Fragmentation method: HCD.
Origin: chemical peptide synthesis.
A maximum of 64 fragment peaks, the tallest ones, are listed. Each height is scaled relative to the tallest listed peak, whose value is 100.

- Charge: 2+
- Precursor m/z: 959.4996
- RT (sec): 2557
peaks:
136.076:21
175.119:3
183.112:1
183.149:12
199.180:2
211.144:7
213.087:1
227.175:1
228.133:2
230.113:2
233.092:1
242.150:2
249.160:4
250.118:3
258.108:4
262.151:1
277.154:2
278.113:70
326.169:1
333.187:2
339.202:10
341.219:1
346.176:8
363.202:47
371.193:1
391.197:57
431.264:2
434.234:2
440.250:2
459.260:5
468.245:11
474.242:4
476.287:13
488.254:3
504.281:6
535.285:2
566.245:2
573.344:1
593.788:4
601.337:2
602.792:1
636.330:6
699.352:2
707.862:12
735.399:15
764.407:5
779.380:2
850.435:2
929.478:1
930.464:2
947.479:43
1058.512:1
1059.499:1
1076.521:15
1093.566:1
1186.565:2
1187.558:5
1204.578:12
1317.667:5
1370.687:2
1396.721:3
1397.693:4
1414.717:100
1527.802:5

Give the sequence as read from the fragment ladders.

The uncharged mass of the precursor at m/z 959.4996 (2+) is 1916.985 Da.

y fragments, read from the C-terminus, starting with one water and one proton (19.018):
y1 175.119: +156.101 = R
y2 262.151: +87.032 = S
y3 333.187: +71.036 = A
y4 434.234: +101.047 = T
y5 535.285: +101.051 = T
y6 636.330: +101.045 = T
y7 735.399: +99.069 = V
y9 947.479: +212.080 = a gap consistent with D + P
y10 1076.521: +129.042 = E
y11 1204.578: +128.057 = Q
y12 1317.667: +113.089 = L/I
y13 1414.717: +97.050 = P
y14 1527.802: +113.085 = L/I
From the final y ion to the whole peptide (MH+): 390.19 = residues not identified by this step

Beginning at a proton (1.007), read the b ions from the N-terminus:
b(n) 278.113: +277.106 = a gap consistent with N + Y
b(n) 391.197: +113.084 = L/I
b(n) 504.281: +113.084 = L/I
b(n) 601.337: +97.056 = P

What the steps support is {277.106}LLPLQE{212.080}VTTTASR; they leave the rest open. Leu and Ile weigh the same, so both are written L.

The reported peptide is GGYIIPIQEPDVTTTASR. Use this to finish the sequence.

The gap of 277.106 is GGY, calculated 277.106.
The gap of 212.080 is PD, calculated 212.080.
Calculated mass 1916.984 Da; observed 1916.985 Da.

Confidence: confident, 99%
Peak annotations: y(13) 1414.717; b(3) 278.113; b(4) 391.197; a(4) 363.202; y(9) 947.479; Y immonium 136.076; y(7) 735.399; y(10) 1076.521; a(5) 476.287; y(11) 1204.578; y(13)^2 707.862; IP-CO internal 183.149; PIQE internal 468.245; PIQ internal 339.202; IP internal 211.144; b(5) 504.281; y(6) 636.330; y(14)^2 764.407; y(12) 1317.667; y(14) 1527.802; y(11)-NH3 1187.558; YI-CO internal 249.160; y(13)-NH3 1397.693; QE internal 258.108; y(11)-H2O^2 593.788; y(9)^2 474.242; a(3) 250.118; y(1) 175.119; II-CO internal 199.180; y(5) 535.285; b(6) 601.337; y(3) 333.187; y(4) 434.234; y(13)-NH3^2 699.352; y(11)-H2O 1186.565; YI internal 277.154; IQ internal 242.150; QE-CO internal 230.113; II internal 227.175; y(10)-H2O 1058.512; y(10)-NH3 1059.499; y(11)^2 602.792; PD internal 213.087; y(2) 262.151; IQE internal 371.193; a(6) 573.344